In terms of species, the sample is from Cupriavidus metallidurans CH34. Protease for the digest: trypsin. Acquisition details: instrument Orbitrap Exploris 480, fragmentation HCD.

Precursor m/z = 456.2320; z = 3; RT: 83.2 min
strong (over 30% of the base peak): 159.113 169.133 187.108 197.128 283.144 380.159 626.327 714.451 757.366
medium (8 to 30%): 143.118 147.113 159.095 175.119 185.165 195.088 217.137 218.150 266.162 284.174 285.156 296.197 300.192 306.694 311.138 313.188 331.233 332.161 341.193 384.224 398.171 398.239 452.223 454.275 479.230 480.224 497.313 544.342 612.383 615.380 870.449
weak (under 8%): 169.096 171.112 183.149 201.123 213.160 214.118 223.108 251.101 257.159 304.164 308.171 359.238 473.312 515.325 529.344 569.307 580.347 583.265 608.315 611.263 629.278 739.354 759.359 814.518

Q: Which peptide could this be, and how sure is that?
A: {"FYSVIMGDLGHK": "near certain"}

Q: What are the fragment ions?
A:
| m/z | ion |
|---|---|
| 147.113 | y1 |
| 266.162 | y2-H2O |
| 283.144 | a2 |
| 284.174 | y2 |
| 285.156 | y5++ |
| 300.192 | internal SVI |
| 308.171 | internal LGH |
| 311.138 | b2 |
| 341.193 | y3 |
| 380.159 | b3-H2O |
| 398.171 | b3 |
| 454.275 | y4 |
| 479.230 | b4-H2O |
| 569.307 | y5 |
| 608.315 | y6-H2O |
| 626.327 | y6 |
| 739.354 | y7-H2O |
| 757.366 | y7 |
| 870.449 | y8 |

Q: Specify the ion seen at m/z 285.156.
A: m/z 285.156 is due to y5++, that is, the last 5 residues (DLGHK), charge 2+.

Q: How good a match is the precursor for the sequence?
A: Calculated m/z: 456.2323; error: -0.7 ppm.

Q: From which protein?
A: VOC domain-containing protein (Rmet_4639, Q1LEC5), residues 18 to 29.